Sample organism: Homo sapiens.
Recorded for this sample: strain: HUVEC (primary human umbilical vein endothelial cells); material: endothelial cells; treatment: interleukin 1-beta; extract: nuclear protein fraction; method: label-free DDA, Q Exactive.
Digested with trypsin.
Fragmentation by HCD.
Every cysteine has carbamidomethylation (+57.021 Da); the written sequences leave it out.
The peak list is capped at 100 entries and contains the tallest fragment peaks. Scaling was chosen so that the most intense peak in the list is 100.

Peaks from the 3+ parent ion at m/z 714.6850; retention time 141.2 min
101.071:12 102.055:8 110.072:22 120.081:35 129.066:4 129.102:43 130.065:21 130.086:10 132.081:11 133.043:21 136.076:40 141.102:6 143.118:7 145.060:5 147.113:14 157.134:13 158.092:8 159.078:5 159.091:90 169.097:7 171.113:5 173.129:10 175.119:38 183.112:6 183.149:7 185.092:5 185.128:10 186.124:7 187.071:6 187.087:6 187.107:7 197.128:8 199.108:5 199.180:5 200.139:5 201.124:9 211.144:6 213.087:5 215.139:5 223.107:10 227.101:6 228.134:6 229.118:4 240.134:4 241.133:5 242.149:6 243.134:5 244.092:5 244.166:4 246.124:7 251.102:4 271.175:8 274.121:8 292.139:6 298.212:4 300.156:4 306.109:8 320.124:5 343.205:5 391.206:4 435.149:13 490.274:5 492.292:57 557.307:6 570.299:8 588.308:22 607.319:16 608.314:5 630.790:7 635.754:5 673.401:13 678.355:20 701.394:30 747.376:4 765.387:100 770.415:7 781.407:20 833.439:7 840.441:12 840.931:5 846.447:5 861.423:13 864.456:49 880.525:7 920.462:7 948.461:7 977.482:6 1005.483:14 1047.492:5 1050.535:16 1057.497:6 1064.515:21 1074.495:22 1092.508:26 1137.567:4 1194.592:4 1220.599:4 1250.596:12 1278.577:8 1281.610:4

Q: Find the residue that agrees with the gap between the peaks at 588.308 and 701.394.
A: The match is leucine or isoleucine (L/I): gap 113.086, residue mass 113.084.

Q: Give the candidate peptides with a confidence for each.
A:
1) RLSGSSLCSGSWVSADGFLR 0.99

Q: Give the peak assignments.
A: y1 = 175.119, y4 = 492.292, y5 = 607.319, y6 = 678.355, y7 = 765.387, y8 = 864.456, y9 = 1050.535, y10 = 1137.567, y11 = 1194.592, y12 = 1281.610, b6 = 588.308, b7 = 701.394, b8 = 861.423, b9 = 948.461, b10 = 1005.483, b11 = 1092.508, b12 = 1278.577, y1-NH3 = 158.092, y2-NH3 = 271.175, y7-H2O = 747.376, y8-H2O = 846.447, b6-H2O = 570.299, b11-H2O = 1074.495, b12-H2O²⁺ = 630.790, a7 = 673.401, a9 = 920.462, a10 = 977.482, a11 = 1064.515, a12 = 1250.596, int(SG) = 145.060, int(SA) = 159.078, int(VS-H2O) = 169.097, int(LS-CO) = 173.129, int(LS-H2O) = 183.112, int(AD) = 187.071, int(VS) = 187.107, int(LS) = 201.124, int(ADG) = 244.092, int(LC-CO) = 246.124, int(LC) = 274.121, int(DGF) = 320.124, imm F = 120.081, imm C(cam) = 133.043, imm W = 159.091